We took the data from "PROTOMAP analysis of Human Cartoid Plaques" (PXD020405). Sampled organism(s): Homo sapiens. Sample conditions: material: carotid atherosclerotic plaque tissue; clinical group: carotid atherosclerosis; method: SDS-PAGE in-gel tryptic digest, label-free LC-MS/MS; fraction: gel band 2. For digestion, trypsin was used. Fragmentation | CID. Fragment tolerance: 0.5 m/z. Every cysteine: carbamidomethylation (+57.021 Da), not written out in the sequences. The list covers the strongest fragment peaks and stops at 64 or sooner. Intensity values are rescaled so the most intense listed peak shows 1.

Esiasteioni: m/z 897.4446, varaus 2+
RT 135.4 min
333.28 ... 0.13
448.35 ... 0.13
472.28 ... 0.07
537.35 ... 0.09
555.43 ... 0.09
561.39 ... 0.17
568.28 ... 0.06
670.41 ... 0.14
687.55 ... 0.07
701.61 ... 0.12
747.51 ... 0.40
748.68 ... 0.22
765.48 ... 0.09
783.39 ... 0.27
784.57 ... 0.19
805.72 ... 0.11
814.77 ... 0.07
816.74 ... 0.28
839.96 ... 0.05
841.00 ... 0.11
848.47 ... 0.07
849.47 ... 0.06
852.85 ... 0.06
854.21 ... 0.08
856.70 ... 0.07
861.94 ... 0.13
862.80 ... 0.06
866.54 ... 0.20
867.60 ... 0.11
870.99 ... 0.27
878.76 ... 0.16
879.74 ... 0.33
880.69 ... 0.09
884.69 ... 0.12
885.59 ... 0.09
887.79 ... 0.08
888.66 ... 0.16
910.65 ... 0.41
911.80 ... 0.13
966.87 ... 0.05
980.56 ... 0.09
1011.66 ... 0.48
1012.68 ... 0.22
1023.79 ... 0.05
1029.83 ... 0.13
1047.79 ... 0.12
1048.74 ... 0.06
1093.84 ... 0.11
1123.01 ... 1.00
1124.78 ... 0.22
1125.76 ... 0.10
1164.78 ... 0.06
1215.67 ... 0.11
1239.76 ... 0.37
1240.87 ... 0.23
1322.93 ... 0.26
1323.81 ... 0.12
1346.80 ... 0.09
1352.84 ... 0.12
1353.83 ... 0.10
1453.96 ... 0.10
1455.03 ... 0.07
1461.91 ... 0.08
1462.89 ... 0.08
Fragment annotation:
333.28	y3
448.35	y4
537.35	b6-18
555.43	b6
561.39	y5
670.41	b7
747.51	y6
748.68	y6 13C
765.48	b8-18
783.39	b8
856.70	a9
866.54	b9-18
867.60	b9-18 13C
884.69	b9
888.66	parent-18(2+)
910.65	y7
911.80	y7 13C
1011.66	y8
1012.68	y8 13C
1124.78	y9
1125.76	y9 13C
1215.67	b11-18
1239.76	y10
1240.87	y10 13C
1346.80	b12
1352.84	y11
1353.83	y11 13C
1453.96	y12
1455.03	y12 13C
1461.91	b13
1462.89	b13 13C
Sequence: GPADTLDLTYWIDGTR
Reliability: 0.99
Modifications: none
Mass error: +6.4 ppm
Matched intensity: 53%
Bond coverage: 10 of 15
Termini: one end was not made by the enzyme